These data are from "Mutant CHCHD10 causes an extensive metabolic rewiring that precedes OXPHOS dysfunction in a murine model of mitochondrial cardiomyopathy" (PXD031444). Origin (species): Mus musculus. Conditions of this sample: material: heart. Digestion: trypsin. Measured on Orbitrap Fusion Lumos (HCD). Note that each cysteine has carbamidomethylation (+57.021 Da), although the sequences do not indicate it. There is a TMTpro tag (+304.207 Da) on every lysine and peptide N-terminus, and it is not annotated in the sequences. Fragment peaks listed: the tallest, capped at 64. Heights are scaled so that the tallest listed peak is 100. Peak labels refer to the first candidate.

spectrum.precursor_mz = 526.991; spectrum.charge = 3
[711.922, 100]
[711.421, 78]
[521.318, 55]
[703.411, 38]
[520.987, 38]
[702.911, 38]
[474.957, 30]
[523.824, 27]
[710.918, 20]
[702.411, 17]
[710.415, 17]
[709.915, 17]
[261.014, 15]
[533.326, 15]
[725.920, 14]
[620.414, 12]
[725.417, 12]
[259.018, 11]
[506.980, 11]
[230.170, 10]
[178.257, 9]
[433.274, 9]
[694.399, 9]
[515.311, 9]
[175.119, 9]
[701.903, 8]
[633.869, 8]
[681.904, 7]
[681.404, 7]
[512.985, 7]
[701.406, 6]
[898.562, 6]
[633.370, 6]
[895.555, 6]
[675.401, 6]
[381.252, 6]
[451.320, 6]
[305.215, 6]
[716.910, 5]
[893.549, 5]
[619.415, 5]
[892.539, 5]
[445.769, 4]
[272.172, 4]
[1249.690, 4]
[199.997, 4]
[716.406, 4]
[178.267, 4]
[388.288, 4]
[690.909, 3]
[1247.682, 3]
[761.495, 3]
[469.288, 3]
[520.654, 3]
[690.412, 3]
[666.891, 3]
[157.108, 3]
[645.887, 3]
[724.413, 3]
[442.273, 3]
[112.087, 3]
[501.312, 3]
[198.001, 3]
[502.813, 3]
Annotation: {"521.318": "precursor-NH3 3+", "520.987": "precursor-H2O 3+", "523.824": "y6 2+", "533.326": "b2", "515.311": "b2-H2O", "175.119": "y1", "381.252": "y4 2+", "305.215": "intact tag", "445.769": "y5 2+", "272.172": "y2", "761.495": "y4", "157.108": "y1-H2O", "645.887": "b6-NH3 2+", "112.087": "R-NH3 immonium"}
Peptide call: IDREGKPR (secure)
Theoretical neutral mass: 1577.9499 Da
Explained intensity: 23%
Bonds covered: 5 of 7
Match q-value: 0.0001
Source protein: Small ribosomal subunit protein eS12 (Rps12, P63323)
Position in protein: 94-101
Taxon: Mus musculus
Observed mass: 1577.951 Da